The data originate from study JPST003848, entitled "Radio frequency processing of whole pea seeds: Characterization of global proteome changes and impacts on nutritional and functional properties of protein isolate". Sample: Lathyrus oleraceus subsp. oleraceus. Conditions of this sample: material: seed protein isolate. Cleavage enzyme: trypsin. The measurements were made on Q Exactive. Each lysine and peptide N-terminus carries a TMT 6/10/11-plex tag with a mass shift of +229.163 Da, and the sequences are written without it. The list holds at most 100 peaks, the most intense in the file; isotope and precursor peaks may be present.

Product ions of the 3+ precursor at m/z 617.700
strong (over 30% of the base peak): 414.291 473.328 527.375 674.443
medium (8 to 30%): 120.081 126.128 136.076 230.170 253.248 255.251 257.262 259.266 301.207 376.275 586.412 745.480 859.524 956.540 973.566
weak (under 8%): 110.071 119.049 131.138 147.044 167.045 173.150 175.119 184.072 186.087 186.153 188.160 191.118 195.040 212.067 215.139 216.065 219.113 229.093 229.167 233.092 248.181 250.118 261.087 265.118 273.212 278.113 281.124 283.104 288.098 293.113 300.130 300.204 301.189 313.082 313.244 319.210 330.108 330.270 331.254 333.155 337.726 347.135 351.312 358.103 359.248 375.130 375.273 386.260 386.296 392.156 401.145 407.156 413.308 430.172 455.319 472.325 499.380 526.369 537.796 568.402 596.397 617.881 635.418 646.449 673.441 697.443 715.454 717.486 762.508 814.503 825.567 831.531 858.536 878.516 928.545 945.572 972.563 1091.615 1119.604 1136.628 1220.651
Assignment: AILFANNYELPK
Estimated confidence: 99%
PTMs: only the fixed ones
Explained intensity: 79%
Backbone bonds with an ion: 11 of 11
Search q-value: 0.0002
Source protein: Gfo/Idh/MocA-like oxidoreductase N-terminal domain-containing protein (KIW84_012615, A0A9D5GWY1)
Residues: 195-206
Species: Pisum sativum
Observed mass: 1850.078 Da
Assignments: {"473.328": "y2", "527.375": "b3", "674.443": "b4", "414.291": "b2", "376.275": "y1", "136.076": "immonium Y", "745.480": "b5", "230.170": "whole tag", "301.207": "b1", "859.524": "b6", "126.128": "tag reporter", "120.081": "immonium F", "973.566": "b7", "586.412": "y3", "956.540": "b7-NH3", "386.296": "a2", "646.449": "a4", "715.454": "y4", "131.138": "tag reporter", "273.212": "a1", "499.380": "a3", "697.443": "y4-H2O", "1136.628": "b8", "229.093": "int(NN)", "831.531": "a6", "945.572": "a7", "186.087": "int(AN)", "1119.604": "b8-NH3", "293.113": "int(YE)", "717.486": "a5", "250.118": "int(NY-CO)", "265.118": "int(YE-CO)", "878.516": "y5", "219.113": "int(FA)", "278.113": "int(NY)", "455.319": "y2-H2O", "191.118": "int(FA-CO)", "407.156": "int(NYE)", "300.130": "int(ANN)", "392.156": "int(NNY)", "568.402": "y3-H2O", "359.248": "y1-NH3", "333.155": "int(FAN)"}